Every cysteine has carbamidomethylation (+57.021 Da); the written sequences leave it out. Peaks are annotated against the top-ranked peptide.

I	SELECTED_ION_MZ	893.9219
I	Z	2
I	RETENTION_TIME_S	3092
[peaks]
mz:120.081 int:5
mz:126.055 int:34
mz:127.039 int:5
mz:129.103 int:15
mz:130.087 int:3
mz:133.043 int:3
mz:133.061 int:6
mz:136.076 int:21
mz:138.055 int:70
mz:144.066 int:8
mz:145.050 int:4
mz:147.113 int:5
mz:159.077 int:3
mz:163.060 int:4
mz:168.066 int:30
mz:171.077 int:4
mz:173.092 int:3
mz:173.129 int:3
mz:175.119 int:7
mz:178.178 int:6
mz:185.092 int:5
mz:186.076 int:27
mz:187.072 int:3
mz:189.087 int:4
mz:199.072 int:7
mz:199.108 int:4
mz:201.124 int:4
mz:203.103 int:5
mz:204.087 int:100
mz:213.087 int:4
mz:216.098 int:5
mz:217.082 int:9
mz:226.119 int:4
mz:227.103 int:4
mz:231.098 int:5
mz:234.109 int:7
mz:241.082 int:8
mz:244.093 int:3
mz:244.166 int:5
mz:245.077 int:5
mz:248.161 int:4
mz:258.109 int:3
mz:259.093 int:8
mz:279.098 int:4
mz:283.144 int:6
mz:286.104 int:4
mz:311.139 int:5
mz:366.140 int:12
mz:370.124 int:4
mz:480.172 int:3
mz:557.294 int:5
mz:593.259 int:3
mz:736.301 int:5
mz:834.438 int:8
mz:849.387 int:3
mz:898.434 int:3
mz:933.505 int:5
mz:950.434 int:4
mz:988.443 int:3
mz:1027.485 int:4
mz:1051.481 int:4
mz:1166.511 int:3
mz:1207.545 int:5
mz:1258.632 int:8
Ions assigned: 133.061: y1 +N | 234.109: y2 +T | 279.098: b2 +YD | 480.172: b4 +NS | 593.259: b5 +L | 834.438: b7 +KI | 933.505: b8 +V | 216.098: y2-H2O | 217.082: y2-NH3 | 133.043: immonium C(cam) | 136.076: immonium Y
Assignment: YDNSLKIVSNASCTTN - 90%
Modified residues: only the fixed ones
Precursor mass error: +5.0 ppm
Intensity explained: 13%
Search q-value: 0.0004
Specificity: one end was not made by the enzyme

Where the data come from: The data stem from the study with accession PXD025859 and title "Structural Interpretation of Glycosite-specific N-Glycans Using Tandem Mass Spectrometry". The sample: organism: Mus musculus; material: brain; treatment: sialidase. The peptides come from proteins digested with trypsin. Instrument: Orbitrap Fusion Lumos; fragmentation: HCD.